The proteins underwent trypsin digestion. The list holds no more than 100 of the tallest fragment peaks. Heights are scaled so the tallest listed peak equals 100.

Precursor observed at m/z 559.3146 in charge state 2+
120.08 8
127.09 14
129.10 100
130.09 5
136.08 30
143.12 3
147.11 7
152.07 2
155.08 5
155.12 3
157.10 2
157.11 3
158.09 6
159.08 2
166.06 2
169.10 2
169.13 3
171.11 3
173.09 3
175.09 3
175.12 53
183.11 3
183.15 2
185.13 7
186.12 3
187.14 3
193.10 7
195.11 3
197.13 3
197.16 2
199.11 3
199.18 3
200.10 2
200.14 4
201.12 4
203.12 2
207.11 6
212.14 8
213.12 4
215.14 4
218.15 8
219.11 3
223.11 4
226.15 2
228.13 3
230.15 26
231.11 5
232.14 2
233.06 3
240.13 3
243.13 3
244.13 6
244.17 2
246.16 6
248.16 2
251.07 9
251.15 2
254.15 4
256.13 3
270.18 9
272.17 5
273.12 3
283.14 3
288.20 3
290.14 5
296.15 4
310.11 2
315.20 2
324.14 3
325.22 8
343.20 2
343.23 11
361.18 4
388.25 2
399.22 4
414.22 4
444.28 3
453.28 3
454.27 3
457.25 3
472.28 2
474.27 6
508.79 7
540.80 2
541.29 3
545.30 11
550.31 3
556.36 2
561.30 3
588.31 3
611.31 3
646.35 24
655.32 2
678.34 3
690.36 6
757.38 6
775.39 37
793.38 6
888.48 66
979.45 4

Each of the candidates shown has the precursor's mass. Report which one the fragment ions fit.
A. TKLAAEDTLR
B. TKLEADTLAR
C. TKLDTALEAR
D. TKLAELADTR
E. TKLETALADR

E, peptide TKLETALADR. Match counts for b and y ions: 7 for A, 9 for B, 7 for C, 6 for D and 11 for E.

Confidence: 0.99
Peak labels:
ion	m/z
int TA-H2O	155.08
y1-H2O	157.11
y1-NH3	158.09
int TA	173.09
y1	175.12
int AL	185.13
b2-H2O	212.14
b2-NH3	213.12
int LE-CO	215.14
b2	230.15
int LE	243.13
y2-NH3	273.12
y2	290.14
b3-H2O	325.22
b3	343.23
y3	361.18
y4	474.27
y9^2+	508.79
y5	545.30
precursor-H2O^2+	550.31
y6	646.35
y7-H2O	757.38
y7	775.39
y8	888.48